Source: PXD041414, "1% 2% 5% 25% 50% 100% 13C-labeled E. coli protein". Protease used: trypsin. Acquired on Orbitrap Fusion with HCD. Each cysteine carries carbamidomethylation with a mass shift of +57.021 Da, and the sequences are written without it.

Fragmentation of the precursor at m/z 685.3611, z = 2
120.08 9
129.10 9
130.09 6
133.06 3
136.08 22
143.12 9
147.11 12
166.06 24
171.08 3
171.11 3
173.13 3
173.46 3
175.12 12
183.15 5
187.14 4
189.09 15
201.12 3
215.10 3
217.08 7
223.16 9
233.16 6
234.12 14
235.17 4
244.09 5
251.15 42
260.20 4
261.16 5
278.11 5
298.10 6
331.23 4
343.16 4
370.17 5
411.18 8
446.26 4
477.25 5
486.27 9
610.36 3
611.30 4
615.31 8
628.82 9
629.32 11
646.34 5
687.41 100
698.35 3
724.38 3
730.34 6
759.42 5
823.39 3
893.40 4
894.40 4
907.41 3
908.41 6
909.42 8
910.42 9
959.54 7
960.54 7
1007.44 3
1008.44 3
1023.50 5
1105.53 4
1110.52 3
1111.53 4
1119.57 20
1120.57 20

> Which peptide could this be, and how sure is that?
{"IHCSILAEDAIK": "99%"}

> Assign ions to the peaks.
{"y1": 147.11, "y2": 260.20, "y3": 331.23, "y4": 446.26, "y6": 646.34, "y7": 759.42, "y9": 959.54, "y10": 1119.57, "y11++": 628.82, "b2": 251.15, "b3": 411.18, "b5": 611.30, "b6": 724.38, "b10": 1110.52, "y1-H2O": 129.10, "y1-NH3": 130.09, "a2": 223.16, "y11++ iso1": 629.32, "y9 iso1": 960.54, "b10 iso1": 1111.53, "y10 iso1": 1120.57}

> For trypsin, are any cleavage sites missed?
Count: 0.

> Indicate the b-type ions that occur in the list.
b2, b3, b5, b6 and b10.

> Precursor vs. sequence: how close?
m/z (calc) = 685.3608; error = +0.4 ppm.